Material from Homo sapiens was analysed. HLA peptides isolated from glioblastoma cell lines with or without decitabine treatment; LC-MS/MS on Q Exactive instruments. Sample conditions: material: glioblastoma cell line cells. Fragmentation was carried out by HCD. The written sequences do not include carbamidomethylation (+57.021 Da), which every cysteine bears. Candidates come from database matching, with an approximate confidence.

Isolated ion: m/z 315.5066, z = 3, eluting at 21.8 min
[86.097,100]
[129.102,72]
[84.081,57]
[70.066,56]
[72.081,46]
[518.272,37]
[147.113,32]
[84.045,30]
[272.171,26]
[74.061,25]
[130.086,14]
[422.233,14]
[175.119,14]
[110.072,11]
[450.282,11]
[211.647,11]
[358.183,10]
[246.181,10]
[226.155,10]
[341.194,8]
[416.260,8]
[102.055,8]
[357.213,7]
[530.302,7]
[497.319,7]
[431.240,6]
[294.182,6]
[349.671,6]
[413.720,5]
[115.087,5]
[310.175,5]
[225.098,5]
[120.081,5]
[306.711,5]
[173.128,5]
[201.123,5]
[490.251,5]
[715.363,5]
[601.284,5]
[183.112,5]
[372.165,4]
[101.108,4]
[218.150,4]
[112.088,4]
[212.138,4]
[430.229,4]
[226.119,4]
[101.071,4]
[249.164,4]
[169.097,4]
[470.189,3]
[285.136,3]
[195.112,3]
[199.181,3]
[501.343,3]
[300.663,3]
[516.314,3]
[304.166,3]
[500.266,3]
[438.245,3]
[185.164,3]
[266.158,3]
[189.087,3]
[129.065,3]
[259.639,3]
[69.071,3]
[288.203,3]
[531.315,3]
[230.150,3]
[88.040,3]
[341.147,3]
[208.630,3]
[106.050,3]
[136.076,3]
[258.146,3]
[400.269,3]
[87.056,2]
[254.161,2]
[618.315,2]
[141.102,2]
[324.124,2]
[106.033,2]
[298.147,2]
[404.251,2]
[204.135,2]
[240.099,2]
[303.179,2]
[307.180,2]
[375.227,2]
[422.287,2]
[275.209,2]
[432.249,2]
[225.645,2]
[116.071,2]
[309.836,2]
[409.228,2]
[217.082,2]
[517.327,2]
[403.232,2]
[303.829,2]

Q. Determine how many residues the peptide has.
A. 8 residues.

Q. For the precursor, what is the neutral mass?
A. Neutral mass: 943.498 Da; formula: (m/z − 1.00728) × 3.

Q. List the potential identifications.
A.
* TKPQDEVK [almost certain]

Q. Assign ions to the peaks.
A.
147.113,y1+
74.061,y1++
246.181,y2+
375.227,y3+
490.251,y4+
618.315,y5+
715.363,y6+
358.183,y6++
422.233,y7++
230.150,b2+
129.102,y1-H2O+
130.086,y1-NH3+
357.213,y3-H2O+
601.284,y5-NH3+
349.671,y6-NH3++
413.720,y7-NH3++
212.138,b2-H2O+
310.175,b3-NH3+
309.836,prec-NH3+++
341.147,internal PQD
470.189,internal PQDE
70.066,immonium P
72.081,immonium V
84.045,immonium E-H2O
84.081,immonium K-NH3
88.040,immonium D
101.071,immonium Q
101.108,immonium K
102.055,immonium E